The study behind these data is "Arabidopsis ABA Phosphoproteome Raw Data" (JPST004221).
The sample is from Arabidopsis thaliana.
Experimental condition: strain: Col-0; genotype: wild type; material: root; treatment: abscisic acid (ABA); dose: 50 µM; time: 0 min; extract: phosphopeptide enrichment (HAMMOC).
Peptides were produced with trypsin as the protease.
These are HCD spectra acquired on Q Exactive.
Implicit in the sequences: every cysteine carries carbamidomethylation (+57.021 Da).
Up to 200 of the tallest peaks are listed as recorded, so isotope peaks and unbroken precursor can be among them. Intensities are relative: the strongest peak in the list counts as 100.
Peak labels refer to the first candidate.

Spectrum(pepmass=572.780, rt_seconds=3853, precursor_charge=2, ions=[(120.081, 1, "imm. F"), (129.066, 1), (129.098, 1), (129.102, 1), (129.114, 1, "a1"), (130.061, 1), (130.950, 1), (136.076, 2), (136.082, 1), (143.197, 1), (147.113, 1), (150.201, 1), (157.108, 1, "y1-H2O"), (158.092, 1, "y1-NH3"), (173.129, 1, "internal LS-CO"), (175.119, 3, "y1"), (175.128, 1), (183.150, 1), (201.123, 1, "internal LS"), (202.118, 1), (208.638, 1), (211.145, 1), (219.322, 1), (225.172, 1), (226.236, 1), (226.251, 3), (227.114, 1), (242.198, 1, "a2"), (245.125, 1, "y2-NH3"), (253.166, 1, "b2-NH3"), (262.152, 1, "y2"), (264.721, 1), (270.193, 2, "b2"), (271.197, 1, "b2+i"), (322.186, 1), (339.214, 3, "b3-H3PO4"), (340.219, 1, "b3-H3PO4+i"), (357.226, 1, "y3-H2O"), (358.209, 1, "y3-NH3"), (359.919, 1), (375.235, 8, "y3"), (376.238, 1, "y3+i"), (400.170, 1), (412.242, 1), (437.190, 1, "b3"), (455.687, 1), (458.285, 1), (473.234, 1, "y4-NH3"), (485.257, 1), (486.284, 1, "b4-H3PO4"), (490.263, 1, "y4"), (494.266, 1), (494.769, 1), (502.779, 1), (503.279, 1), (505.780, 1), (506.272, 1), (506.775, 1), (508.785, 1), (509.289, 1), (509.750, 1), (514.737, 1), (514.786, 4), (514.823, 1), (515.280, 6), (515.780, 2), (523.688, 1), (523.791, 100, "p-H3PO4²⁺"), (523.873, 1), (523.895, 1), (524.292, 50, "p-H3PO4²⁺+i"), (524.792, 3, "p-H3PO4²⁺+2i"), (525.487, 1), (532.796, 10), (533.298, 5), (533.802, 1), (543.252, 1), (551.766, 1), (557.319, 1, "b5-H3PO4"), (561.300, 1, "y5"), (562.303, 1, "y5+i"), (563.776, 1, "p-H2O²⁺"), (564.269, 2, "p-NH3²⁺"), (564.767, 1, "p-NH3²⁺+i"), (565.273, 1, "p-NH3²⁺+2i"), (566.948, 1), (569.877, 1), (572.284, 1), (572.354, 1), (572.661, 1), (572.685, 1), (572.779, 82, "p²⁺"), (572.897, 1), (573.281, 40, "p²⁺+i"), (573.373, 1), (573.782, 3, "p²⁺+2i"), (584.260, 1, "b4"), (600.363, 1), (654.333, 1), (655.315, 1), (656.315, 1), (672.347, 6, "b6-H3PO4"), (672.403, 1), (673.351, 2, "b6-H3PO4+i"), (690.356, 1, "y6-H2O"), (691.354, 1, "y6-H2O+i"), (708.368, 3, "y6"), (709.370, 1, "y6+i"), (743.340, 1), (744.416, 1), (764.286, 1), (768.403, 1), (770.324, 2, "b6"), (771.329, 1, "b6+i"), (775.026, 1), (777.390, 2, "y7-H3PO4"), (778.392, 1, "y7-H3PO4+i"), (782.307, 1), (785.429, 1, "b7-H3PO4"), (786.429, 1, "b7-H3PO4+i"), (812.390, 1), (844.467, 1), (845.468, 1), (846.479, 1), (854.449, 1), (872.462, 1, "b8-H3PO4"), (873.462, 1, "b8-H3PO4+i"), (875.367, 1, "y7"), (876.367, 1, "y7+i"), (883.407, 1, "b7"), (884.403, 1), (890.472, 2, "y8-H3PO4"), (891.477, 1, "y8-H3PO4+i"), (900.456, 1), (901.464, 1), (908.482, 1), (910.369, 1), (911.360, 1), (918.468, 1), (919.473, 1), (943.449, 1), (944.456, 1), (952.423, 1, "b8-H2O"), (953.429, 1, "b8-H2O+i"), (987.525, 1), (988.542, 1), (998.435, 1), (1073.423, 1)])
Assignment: RLS(ph)FADLSR
Confidence: near certain, 99%
Theoretical neutral mass: 1143.5438 Da
Explained intensity: 86%
Cleavages seen: 7 of 8
Measured neutral mass: 1143.545 Da